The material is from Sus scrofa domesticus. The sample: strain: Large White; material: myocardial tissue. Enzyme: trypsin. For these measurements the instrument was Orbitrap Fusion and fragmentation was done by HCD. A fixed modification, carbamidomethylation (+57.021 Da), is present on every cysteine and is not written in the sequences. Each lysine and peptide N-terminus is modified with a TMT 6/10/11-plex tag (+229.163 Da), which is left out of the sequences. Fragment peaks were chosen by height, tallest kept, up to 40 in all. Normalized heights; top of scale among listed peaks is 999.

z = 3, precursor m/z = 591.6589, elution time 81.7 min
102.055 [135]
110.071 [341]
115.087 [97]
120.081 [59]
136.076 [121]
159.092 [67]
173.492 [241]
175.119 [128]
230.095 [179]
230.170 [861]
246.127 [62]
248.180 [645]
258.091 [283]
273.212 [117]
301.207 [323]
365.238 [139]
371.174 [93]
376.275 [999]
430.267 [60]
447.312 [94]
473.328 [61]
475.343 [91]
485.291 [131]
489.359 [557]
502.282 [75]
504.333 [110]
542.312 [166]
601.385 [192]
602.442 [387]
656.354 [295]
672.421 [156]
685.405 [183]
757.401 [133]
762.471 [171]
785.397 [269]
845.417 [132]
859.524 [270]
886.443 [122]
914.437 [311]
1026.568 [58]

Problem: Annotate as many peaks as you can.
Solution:
- y1 +K, 376.275
- y2 +L, 489.359
- y3 +L, 602.442
- y4 +C, 762.471
- y5 +P, 859.524
- y5++, 430.267
- b1 +A, 301.207
- b3 +PS, 485.291
- b4 +G, 542.312
- b5 +N, 656.354
- b6 +E, 785.397
- b7 +E, 914.437
- a1, 273.212
- a6, 757.401
- a7, 886.443
- int PC-CO, 230.095
- int PC, 258.091
- int PCL, 371.174
- immonium E, 102.055
- intact tag, 230.170

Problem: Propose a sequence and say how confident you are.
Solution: {"APSGNEEPCLLK": "99%"}

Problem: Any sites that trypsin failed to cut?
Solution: It has none.